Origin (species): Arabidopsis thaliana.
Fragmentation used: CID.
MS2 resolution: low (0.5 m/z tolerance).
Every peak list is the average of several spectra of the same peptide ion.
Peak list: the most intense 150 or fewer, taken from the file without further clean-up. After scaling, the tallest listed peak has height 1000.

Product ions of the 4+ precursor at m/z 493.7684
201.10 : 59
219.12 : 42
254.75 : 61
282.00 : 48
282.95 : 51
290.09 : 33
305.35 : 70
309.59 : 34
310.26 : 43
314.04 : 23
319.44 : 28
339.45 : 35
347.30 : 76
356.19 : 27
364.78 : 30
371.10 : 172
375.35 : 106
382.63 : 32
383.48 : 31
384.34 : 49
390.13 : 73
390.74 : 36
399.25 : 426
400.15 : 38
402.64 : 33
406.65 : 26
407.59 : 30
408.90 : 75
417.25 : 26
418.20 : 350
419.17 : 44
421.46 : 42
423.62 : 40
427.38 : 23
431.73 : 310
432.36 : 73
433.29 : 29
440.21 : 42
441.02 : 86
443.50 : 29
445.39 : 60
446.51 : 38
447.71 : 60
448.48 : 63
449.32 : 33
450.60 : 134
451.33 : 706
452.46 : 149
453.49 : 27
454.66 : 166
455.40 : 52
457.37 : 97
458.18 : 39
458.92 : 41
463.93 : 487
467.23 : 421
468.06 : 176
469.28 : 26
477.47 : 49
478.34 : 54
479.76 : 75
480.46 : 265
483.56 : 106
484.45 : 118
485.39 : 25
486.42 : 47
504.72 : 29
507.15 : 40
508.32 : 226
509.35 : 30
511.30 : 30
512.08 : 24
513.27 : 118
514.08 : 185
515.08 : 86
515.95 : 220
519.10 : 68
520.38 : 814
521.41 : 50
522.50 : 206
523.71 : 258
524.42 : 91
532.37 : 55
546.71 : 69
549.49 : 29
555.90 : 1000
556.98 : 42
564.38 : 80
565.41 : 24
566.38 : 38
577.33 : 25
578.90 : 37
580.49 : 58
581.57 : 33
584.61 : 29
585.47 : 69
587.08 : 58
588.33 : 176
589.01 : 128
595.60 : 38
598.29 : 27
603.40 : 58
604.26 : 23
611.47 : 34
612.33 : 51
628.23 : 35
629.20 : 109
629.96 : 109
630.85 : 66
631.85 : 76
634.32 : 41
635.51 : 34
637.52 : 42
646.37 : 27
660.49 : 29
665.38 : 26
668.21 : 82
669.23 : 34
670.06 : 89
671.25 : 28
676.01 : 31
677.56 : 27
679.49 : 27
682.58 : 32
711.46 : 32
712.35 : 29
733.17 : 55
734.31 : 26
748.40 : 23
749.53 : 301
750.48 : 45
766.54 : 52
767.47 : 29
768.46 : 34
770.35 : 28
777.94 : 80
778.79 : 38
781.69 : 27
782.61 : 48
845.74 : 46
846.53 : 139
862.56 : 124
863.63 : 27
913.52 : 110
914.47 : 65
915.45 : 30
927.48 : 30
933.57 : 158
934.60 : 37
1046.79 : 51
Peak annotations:
375.35: b4++
399.25: y4++
418.20: b1+
419.17: b1+ isotope
431.73: b5++
451.33: y1+
452.46: y1+ isotope
463.93: y5++
467.23: b6++
508.32: y2+
509.35: y2+ isotope
520.38: y6++
523.71: b7++
555.90: y7++
588.33: b8++
634.32: b3+
670.06: y9++
749.53: b4+
750.48: b4+ isotope
862.56: b5+
863.63: b5+ isotope
933.57: b6+
934.60: b6+ isotope
Proposed sequence: (itraq8)-ISEDIALEC(cam)EGK(itraq8)
Conf.: 0.99
PTMs: an iTRAQ 8-plex tag on the N-terminus, carbamidomethylation on C9 and an iTRAQ 8-plex tag on K12
Calculated mass: 1971.0444 Da
Explained intensity: 46%
Species: Arabidopsis thaliana
Residues whose order the peaks leave open: S2-E3, C9-E10